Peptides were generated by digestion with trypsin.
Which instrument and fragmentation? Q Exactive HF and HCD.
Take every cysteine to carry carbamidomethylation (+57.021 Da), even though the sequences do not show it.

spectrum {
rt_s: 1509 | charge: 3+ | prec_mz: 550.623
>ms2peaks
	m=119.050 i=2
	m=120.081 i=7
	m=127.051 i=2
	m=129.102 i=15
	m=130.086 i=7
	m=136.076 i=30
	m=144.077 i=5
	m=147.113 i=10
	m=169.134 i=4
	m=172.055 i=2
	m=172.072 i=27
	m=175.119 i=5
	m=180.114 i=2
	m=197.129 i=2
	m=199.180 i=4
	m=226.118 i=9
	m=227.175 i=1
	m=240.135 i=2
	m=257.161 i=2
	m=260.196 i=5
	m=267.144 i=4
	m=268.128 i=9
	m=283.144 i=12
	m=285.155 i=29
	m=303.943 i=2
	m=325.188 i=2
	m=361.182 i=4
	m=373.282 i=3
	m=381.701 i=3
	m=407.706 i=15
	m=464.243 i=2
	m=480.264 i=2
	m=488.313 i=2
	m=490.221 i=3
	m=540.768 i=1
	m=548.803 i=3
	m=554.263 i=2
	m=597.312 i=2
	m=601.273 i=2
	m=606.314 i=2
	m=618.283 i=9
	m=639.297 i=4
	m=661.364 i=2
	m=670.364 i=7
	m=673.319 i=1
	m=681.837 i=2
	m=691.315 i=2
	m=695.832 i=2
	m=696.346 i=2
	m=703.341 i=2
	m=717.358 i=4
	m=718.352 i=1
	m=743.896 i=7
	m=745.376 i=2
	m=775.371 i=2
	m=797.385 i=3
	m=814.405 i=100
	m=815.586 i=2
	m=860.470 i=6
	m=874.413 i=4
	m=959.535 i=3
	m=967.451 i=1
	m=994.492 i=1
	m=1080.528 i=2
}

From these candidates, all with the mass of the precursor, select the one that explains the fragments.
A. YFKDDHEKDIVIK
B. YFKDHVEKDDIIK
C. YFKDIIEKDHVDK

B, sequence YFKDHVEKDDIIK. Counting the matched b and y ions gives 8 for A, 14 for B and 6 for C.

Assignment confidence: 99%
Ion assignments: y1 (147.113), y2 (260.196), y3 (373.282), y4 (488.313), y7 (860.470), y8 (959.535), y9 2+ (548.803), y10 2+ (606.314), y11 2+ (670.364), y12 2+ (743.896), b4 (554.263), b5 (691.315), b10 2+ (639.297), b11 2+ (695.832), y1-H2O (129.102), y1-NH3 (130.086), y10-H2O 2+ (597.312), y11-H2O 2+ (661.364), b5-H2O (673.319), a2 (283.144), immonium F (120.081), immonium Y (136.076)
Probable second peptide in the scan: NGLPVQEGER, charge 2, m/z 549.78; its peaks: b2 (172.072), y1 (175.119), b3 (285.155), y3 (361.182), y4 (490.221), y5 (618.283), y7 (814.405)